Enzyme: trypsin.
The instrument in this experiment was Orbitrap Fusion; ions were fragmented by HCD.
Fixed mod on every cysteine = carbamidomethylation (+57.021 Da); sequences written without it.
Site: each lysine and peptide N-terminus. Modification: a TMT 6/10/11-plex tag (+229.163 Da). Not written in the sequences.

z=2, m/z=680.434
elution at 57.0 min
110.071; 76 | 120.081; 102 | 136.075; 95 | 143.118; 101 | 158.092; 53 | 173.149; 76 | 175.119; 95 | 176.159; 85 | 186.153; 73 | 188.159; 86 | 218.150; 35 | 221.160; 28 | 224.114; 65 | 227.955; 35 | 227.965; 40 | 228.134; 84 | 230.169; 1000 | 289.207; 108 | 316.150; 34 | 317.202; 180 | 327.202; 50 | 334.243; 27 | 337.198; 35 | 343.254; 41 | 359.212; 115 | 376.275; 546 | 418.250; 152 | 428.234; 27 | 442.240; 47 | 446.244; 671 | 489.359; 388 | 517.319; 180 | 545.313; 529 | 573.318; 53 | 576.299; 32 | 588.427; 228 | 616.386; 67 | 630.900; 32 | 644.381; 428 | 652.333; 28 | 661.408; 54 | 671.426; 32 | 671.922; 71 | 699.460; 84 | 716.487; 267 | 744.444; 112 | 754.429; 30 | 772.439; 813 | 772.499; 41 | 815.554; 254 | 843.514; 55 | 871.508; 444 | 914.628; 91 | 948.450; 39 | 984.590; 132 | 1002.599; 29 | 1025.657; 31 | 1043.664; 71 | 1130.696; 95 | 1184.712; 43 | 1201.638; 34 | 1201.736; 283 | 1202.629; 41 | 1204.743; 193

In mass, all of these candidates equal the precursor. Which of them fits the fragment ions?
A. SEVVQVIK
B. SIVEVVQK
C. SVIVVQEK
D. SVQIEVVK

A: SEVVQVIK. Series b and y, matched ions: 14 for A, 4 for B, 4 for C and 4 for D.

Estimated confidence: near certain
Peak labels:
- 376.28: y1
- 489.36: y2
- 588.43: y3
- 716.49: y4
- 815.55: y5
- 914.63: y6
- 1043.66: y7
- 317.20: b1
- 446.24: b2
- 545.31: b3
- 644.38: b4
- 772.44: b5
- 871.51: b6
- 984.59: b7
- 699.46: y4-NH3
- 1025.66: y7-H2O
- 428.23: b2-H2O
- 754.43: b5-H2O
- 289.21: a1
- 418.25: a2
- 517.32: a3
- 616.39: a4
- 744.44: a5
- 843.51: a6
- 671.43: parent-H2O++
- 671.92: parent-NH3++
- 228.13: int VQ
- 327.20: int VVQ
- 230.17: tag ion